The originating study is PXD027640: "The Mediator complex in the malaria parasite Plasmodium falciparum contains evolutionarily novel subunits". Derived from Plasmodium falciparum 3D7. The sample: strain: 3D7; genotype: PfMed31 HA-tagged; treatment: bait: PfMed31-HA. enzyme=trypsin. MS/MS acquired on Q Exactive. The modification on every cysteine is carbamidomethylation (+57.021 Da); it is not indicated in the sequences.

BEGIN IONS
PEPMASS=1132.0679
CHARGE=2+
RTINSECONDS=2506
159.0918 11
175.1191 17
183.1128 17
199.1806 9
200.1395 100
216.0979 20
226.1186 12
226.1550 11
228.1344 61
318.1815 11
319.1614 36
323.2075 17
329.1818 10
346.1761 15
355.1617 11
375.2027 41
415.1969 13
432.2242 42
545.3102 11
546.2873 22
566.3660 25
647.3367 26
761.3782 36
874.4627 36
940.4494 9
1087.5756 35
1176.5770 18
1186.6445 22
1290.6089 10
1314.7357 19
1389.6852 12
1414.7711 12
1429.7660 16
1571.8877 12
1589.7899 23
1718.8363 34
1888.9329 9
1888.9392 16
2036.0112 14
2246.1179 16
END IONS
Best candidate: NLFGIECDKVNVLNTLNGDK [confident]
Precursor mass error: -4.5 ppm
Intensity explained: 77%
From protein: 60S ribosomal protein L23 (PF3D7_1323400, Q8IE82)
Location: 149-168
Observed mass: 2262.121 Da
Order not fixed by the main ion series: N1-L2, L16-N17, G18-K20
Ions assigned: a2 (200.14) | b2 (228.13) | b4 (432.22) | b3 (375.20) | y7 (761.38) | y8 (874.46) | y3 (319.16) | y10 (1087.58) | y15 (1718.84) | y6 (647.34) | y14 (1589.79) | y5 (546.29) | y11 (1186.64) | internal NT (216.10) | y12 (1314.74) | b10 (1176.58) | y17 (1888.94) | y13 (1429.77) | y18 (2036.01) | b4-NH3 (415.20) | b12 (1389.69) | internal LFG (318.18) | b5 (545.31) | internal LNT (329.18) | b11 (1290.61)